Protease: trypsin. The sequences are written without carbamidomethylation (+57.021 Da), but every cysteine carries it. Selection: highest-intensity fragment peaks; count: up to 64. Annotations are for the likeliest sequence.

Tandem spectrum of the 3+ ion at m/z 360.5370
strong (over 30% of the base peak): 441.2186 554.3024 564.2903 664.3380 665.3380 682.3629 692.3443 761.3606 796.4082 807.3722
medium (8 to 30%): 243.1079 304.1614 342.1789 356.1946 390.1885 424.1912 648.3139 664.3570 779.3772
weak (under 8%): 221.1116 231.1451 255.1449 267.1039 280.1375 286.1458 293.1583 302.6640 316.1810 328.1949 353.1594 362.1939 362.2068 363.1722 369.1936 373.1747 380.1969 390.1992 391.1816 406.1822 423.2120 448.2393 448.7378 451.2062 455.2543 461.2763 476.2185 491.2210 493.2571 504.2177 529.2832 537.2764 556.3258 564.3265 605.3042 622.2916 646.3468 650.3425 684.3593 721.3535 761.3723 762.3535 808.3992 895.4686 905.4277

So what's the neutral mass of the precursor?
Result 1078.589 Da; calc: (m/z − 1.00728) × 3.

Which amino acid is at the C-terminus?
The residue is arginine (R).

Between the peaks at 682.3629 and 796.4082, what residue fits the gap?
The distance between the peaks is 114.0453, which fits the residue mass of asparagine (N), 114.0429.

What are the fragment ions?
304.16 y2 +ER, 441.22 y3 +H, 221.11 y3^2, 554.30 y4 +L, 682.36 y5 +Q, 796.41 y6 +N, 895.47 y7 +V, 448.24 y7^2, 286.15 y2-18, 423.21 y3-18, 424.19 y3-17, 537.28 y4-17, 664.36 y5-18, 665.34 y5-17, 779.38 y6-17, 390.19 y6-17^2, 243.11 int NQ, 342.18 int VNQ, 356.19 int NQL

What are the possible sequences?
ALVNQLHER, almost certain

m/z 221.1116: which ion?
It is y3^2 at m/z 221.1116: the last 3 residues (HER), charge 2+.